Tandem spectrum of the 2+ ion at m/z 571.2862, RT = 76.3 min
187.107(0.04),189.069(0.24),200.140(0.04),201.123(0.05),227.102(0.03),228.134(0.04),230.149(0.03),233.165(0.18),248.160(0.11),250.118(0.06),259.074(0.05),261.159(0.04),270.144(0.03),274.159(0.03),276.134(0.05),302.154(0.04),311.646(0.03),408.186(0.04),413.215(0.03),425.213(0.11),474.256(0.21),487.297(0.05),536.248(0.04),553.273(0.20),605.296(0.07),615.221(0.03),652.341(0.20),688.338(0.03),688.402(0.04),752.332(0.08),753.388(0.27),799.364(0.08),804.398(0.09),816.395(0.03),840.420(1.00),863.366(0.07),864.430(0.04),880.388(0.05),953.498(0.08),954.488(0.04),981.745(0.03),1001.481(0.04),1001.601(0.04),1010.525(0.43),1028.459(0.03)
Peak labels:
ion	m/z
y3 +SYR	425.21
y4 +Q	553.27
y5 +V	652.34
y6 +T	753.39
y7 +S	840.42
y8 +I	953.50
y9 +G	1010.53
b2 +MG	189.07
b3 +I	302.15
b8	804.40
y3-17	408.19
y4-17	536.25
a3	274.16
internal VQ-28	200.14
internal IS	201.12
internal VQ	228.13
Rank 1: MGISTVQSYR
Reliability: 99%
Runners-up: n/a
Formula: C48H80N14O16S
Monoisotopic mass: 1140.5597 Da
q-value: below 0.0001
Source protein: Glutamate synthase [NADPH] large chain (gltB, Q8KFC6)
Location: 740-749
Species: Chlorobaculum tepidum
Precursor neutral mass: 1140.558 Da
Order not shown by the fragments: Y9-R10
Apparently also in the isolation window: IFQM[Oxidation]MPETK, charge 2, m/z 570.78; its peaks: y2 248.16, b2 261.16, y4 474.26, y5 605.30, y6 752.33, y7 880.39

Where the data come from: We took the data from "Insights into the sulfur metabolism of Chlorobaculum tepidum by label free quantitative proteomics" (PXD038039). The sample derives from Chlorobaculum tepidum TLS. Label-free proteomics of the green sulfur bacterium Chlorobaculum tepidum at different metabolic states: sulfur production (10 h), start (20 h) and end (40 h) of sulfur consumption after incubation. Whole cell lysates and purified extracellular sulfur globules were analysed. Recorded for this sample: material: whole cell lysate; time: 20 hours post incubation. Enzymatic digestion was performed using trypsin. Precursors were fragmented using HCD.